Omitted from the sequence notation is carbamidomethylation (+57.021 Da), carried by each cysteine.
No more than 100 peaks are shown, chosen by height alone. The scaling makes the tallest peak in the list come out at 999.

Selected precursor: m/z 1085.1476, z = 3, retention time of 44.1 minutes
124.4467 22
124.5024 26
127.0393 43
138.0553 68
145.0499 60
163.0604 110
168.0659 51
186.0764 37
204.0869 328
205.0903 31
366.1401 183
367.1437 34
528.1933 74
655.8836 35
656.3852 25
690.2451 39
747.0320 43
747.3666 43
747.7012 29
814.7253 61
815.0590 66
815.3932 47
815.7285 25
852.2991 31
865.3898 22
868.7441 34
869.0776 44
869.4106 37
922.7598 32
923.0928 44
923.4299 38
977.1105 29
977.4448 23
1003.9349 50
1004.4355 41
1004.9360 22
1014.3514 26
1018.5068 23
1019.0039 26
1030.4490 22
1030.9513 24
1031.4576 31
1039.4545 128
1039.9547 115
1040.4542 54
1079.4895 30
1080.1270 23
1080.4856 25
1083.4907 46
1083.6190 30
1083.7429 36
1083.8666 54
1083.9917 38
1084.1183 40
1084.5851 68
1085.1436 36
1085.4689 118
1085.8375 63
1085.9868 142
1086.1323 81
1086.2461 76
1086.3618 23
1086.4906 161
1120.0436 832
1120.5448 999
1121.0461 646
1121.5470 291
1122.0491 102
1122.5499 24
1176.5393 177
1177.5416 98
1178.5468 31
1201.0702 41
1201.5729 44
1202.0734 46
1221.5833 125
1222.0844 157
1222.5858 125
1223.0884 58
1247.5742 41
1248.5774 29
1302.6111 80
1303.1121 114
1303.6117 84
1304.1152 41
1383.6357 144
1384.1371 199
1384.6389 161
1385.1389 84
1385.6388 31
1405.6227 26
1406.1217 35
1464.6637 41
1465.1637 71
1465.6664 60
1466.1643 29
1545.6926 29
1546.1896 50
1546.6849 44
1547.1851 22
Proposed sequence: ATEAAPQ[Deamidated]PHEASGEAEATEQAPDVSEQADTSK
Estimated confidence: 75%
Alternative assignments: something else, probability 25%
Precursor neutral mass: 3252.421 Da
Interpreted peaks: y8 = 865.3898; y10 = 1079.4895; y11 = 1176.5393; y12 = 1247.5742; y27²⁺ = 1405.6227; b20²⁺ = 1003.9349; b21²⁺ = 1039.4545; b21-H2O²⁺ = 1030.4490; prec³⁺ = 1085.1436; b20²⁺ 13C = 1004.4355; b20²⁺ 13C2 = 1004.9360; b21-H2O²⁺ 13C = 1030.9513; b21-H2O²⁺ 13C2 = 1031.4576; b21²⁺ 13C = 1039.9547; b21²⁺ 13C2 = 1040.4542; y10 13C = 1080.4856; prec³⁺ 13C = 1085.4689; y11 13C = 1177.5416; y11 13C2 = 1178.5468; y12 13C = 1248.5774; y27²⁺ 13C = 1406.1217

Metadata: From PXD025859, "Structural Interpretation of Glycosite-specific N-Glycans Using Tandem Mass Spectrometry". Protein cleavage by trypsin. Mass spectrometer: Orbitrap Fusion Lumos. Fragmentation method: HCD.